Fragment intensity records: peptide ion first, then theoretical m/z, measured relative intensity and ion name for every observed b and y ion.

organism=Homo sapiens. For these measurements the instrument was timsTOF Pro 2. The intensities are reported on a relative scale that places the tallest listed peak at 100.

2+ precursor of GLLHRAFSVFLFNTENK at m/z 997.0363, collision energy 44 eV
(261.156,100) <y2>
(491.246,32) <y4>
(605.289,38) <y5>
(752.357,56) <y6>
(865.441,54) <y7>
(1012.510,50) <y8>
(1111.578,14) <y9>
(1128.631,56) <b10>
(1198.610,68) <y10>
(1241.715,26) <b11>
(1388.784,53) <b12>

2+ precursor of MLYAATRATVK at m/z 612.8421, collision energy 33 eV
(246.181,46) <y2>
(408.195,90) <b3>
(479.232,59) <b4>
(574.367,5) <y5>
(651.317,20) <b6>
(675.415,20) <y6>
(746.452,32) <y7>
(817.489,68) <y8>
(878.455,19) <b8>
(979.503,47) <b9>
(980.552,100) <y9>
(1078.571,5) <b10>
(1093.636,52) <y10>

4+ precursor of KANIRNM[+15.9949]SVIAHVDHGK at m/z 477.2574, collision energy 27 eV
(314.182,51) <b3>
(341.193,19) <y3>
(349.209,66) <b6²⁺>
(456.220,37) <y4>
(466.243,27) <b8²⁺>
(515.777,61) <b9²⁺>
(531.788,56) <y10²⁺>
(555.289,91) <y5>
(572.319,65) <b10²⁺>
(607.837,58) <b11²⁺>
(662.327,67) <y12²⁺>
(692.347,100) <y6>
(740.378,10) <y13²⁺>
(763.385,33) <y7>
(876.469,78) <y8>
(931.478,40) <b8>
(1062.569,38) <y10>

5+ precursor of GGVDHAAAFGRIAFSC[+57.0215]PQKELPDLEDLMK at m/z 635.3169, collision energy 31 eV
(278.153,34) <y2>
(374.699,100) <y6²⁺>
(391.237,29) <y3>
(466.204,24) <b5>
(480.739,46) <y8²⁺>
(506.264,54) <y4>
(537.242,26) <b6>
(537.281,21) <y9²⁺>
(576.799,48) <b12²⁺>
(608.279,9) <b7>
(612.318,48) <b13²⁺>
(635.307,39) <y5>
(679.316,33) <b8>
(685.852,46) <b14²⁺>
(729.368,88) <b15²⁺>
(729.879,87) <y12²⁺>
(748.391,4) <y6>
(778.405,72) <y13²⁺>
(809.383,35) <b16²⁺>
(826.384,9) <b9>
(863.418,31) <y7>
(921.939,37) <b18²⁺>
(960.471,71) <y8>
(1107.050,40) <b21²⁺>
(1145.582,23) <y19²⁺>
(1370.696,23) <b14>

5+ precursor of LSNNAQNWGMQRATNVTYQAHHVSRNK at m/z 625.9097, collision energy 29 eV
(370.712,45) <y6²⁺>
(429.209,36) <b4>
(439.241,56) <y7²⁺>
(474.760,48) <y8²⁺>
(500.246,28) <b5>
(504.289,41) <y4>
(538.789,77) <y9²⁺>
(603.357,22) <y5>
(620.321,65) <y10²⁺>
(628.305,100) <b6>
(670.845,86) <y11²⁺>
(720.379,43) <y12²⁺>
(740.416,26) <y6>
(742.348,36) <b7>
(777.400,10) <y13²⁺>
(786.870,52) <b14²⁺>
(827.924,47) <y14²⁺>
(843.892,58) <b15²⁺>
(863.443,28) <y15²⁺>
(893.426,37) <b16²⁺>
(928.427,32) <b8>
(948.512,25) <y8>
(1244.548,18) <b11>

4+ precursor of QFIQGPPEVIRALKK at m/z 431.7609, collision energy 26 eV
(275.208,52) <y2>
(276.134,35) <b2>
(389.218,50) <b3>
(414.295,100) <y7²⁺>
(527.343,85) <y9²⁺>
(575.869,82) <y10²⁺>
(604.380,41) <y11²⁺>
(615.430,48) <y5>
(671.351,14) <b6>
(798.485,58) <y14²⁺>
(827.583,48) <y7>
(956.625,19) <y8>
(1053.678,38) <y9>

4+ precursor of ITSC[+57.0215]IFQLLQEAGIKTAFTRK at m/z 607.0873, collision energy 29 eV
(362.211,48) <y6²⁺>
(462.202,44) <b4>
(511.311,60) <y9²⁺>
(546.830,91) <y10²⁺>
(575.286,50) <b5>
(611.351,42) <y11²⁺>
(622.367,51) <y5>
(675.380,100) <y12²⁺>
(722.354,42) <b6>
(723.415,24) <y6>
(731.922,41) <y13²⁺>
(788.464,53) <y14²⁺>
(850.413,62) <b7>
(851.510,33) <y7>
(852.494,45) <y15²⁺>
(926.028,46) <y16²⁺>
(963.497,20) <b8>
(982.570,31) <y17²⁺>
(1021.615,33) <y9>
(1092.652,35) <y10>

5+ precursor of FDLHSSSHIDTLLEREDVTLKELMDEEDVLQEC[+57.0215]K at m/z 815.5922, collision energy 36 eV
(339.168,75) <y5²⁺>
(436.186,57) <y3>
(512.746,96) <b9²⁺>
(513.246,96) <b4>
(564.245,56) <y4>
(600.278,70) <b5>
(677.325,84) <b12²⁺>
(677.329,79) <y5>
(774.342,49) <b7>
(776.397,14) <y6>
(819.355,78) <y13²⁺>
(891.424,46) <y7>
(940.961,78) <b16²⁺>
(1020.467,42) <y8>
(1149.509,92) <y9>
(1155.074,100) <b20²⁺>
(1264.536,65) <y10>